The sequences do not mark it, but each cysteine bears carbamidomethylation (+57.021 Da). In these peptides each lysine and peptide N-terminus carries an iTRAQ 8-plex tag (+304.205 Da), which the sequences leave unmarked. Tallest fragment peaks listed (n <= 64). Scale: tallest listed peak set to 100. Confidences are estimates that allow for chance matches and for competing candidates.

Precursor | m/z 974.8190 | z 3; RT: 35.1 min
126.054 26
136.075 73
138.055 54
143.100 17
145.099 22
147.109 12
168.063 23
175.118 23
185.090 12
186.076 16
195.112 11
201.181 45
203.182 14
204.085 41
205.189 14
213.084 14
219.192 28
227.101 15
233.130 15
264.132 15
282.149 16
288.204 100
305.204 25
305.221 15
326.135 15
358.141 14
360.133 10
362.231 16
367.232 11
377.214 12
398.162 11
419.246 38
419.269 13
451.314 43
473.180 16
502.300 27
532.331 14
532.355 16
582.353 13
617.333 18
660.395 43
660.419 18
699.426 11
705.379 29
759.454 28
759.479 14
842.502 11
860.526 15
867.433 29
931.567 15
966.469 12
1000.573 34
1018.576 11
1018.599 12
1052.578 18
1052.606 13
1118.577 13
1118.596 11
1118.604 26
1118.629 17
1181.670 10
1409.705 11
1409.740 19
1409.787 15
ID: NLQVTASYPDGQSYQVSYN[Deamidated]VDLR
Confidence: high, 98%
Modifications: deamidation on N19; Calculated mass: 2921.4350 Da; Precursor error: +0.1 ppm; Bonds covered: 12 of 22; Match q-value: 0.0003; Measured neutral mass: 2921.435 Da; Order not shown by the fragments: N1-L2, P9-V16, S17-Y18, V20-D21
Fragment assignments: 288.204 is y2; 136.075 is immonium Y; 660.395 is b3; 1000.573 is b7-H2O; 867.433 is y7; 502.300 is y4; 175.118 is y1; 617.333 is y5; 931.567 is b6; 860.526 is b5; 759.479 is b4; 532.331 is b2; 842.502 is b5-H2O; 1018.576 is b7; 1181.670 is b8

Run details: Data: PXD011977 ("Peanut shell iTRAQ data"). Taxonomy: Arachis hypogaea. Protease for the digest: trypsin. The instrument was TripleTOF 5600.